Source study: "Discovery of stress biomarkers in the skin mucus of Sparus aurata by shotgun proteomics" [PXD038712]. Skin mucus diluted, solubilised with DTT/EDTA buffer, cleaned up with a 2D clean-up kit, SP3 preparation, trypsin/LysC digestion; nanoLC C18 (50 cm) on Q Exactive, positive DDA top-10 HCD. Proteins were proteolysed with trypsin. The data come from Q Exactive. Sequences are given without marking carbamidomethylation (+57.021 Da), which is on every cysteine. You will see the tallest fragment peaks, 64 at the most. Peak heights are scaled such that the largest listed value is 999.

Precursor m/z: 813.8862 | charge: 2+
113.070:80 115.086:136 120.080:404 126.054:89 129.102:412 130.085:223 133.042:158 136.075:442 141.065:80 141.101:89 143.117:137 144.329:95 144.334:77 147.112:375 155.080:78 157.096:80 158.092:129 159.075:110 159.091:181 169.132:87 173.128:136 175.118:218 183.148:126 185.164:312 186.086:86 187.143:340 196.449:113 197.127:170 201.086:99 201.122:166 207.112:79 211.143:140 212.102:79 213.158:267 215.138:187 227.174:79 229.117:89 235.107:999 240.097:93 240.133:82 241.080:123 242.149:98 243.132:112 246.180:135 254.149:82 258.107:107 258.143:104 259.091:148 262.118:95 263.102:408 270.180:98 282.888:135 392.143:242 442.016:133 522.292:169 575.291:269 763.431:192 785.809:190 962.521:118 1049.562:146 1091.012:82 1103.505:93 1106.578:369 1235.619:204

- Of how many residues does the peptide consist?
  14 residues long.

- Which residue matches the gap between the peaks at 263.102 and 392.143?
  Measured gap 129.041 versus residue mass 129.043: a match to glutamate (E).

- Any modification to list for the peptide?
  Modifications to report: none.

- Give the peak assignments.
  - a_2, 235.107
- y_1-H2O, 129.102
- b_2, 263.102
- imm F, 120.080
- y_1, 147.112
- y_10, 1106.578
- b_3, 392.143
- y_1-NH3, 130.085
- y_11, 1235.619
- y_6, 763.431
- y_4, 522.292
- y_9, 1049.562
- y_2, 246.180
- y_8, 962.521

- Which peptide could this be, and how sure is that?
  DFEEGSAQLQEFVK, probability 99%

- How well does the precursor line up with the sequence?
  m/z calculated: 813.8859. Resulting error: +0.3 ppm.

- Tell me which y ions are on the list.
  y1, y2, y4, y6, y8, y9, y10 and y11.